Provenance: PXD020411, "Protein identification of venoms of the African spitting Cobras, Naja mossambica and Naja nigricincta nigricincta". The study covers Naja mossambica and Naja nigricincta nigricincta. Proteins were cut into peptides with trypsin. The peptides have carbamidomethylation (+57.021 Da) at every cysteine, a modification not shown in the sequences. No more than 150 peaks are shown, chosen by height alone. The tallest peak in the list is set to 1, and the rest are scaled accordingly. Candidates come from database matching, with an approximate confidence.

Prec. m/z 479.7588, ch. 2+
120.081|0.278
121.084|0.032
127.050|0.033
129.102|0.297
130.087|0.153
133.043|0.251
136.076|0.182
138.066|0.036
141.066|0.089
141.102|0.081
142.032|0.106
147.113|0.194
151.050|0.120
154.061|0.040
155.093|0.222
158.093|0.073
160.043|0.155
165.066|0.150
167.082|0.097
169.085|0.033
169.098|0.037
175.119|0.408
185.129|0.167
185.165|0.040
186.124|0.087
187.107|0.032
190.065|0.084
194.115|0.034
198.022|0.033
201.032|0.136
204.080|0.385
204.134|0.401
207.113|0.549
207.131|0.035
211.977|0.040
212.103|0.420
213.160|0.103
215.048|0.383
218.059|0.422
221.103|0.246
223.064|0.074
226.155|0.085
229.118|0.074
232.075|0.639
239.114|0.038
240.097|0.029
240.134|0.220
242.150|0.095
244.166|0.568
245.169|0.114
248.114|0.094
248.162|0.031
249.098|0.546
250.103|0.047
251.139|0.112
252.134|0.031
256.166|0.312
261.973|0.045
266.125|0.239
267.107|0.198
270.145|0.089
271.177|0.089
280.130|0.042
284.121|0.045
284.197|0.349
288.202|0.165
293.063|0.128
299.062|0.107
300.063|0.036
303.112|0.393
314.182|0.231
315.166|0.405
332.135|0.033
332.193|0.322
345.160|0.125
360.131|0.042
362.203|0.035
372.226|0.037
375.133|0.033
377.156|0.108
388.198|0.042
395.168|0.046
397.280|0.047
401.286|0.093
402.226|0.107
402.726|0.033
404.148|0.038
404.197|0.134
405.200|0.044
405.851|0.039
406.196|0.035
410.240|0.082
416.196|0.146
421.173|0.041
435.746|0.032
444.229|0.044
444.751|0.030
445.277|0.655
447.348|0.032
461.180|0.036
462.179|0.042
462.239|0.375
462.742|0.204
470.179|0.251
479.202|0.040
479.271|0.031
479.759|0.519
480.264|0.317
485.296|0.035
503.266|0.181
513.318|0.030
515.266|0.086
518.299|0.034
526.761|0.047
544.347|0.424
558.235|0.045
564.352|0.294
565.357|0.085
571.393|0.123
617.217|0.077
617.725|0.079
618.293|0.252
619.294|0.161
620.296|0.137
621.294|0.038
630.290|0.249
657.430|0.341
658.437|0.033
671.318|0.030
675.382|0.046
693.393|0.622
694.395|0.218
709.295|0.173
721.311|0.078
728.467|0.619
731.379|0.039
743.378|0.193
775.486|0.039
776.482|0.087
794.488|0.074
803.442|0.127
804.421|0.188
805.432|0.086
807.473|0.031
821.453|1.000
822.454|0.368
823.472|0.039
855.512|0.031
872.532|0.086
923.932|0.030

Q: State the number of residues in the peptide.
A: A total of 7 residues.

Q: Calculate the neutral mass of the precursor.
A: 957.503 Da, found by subtracting 1.00728 from the m/z and multiplying the difference by 2.

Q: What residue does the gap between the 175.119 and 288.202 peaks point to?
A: The gap is 113.083, which matches leucine or isoleucine (L/I), residue mass 113.084.

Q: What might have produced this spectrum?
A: HQEYLLR (99%)

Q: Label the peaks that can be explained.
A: 136.076 -> immonium Y, 158.093 -> y1-17, 175.119 -> y1, 248.114 -> b2-18, 249.098 -> b2-17, 250.103 -> b2-17 iso1, 266.125 -> b2, 271.177 -> y2-17, 288.202 -> y2, 377.156 -> b3-18, 395.168 -> b3, 401.286 -> y3, 402.226 -> y6-18^2, 402.726 -> y6-18^2 iso1, 406.196 -> EYL internal, 421.173 -> QEY internal, 479.759 -> p^2, 480.264 -> p^2 iso1, 558.235 -> b4, 564.352 -> y4, 565.357 -> y4 iso1, 671.318 -> b5, 675.382 -> y5-18, 693.393 -> y5, 694.395 -> y5 iso1, 803.442 -> y6-18, 804.421 -> y6-17, 805.432 -> y6-17 iso1, 821.453 -> y6, 822.454 -> y6 iso1

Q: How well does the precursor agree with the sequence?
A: Taking 479.7589 as the calculated m/z, the error equals -0.2 ppm.

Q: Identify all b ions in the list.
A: b2, b3, b4 and b5.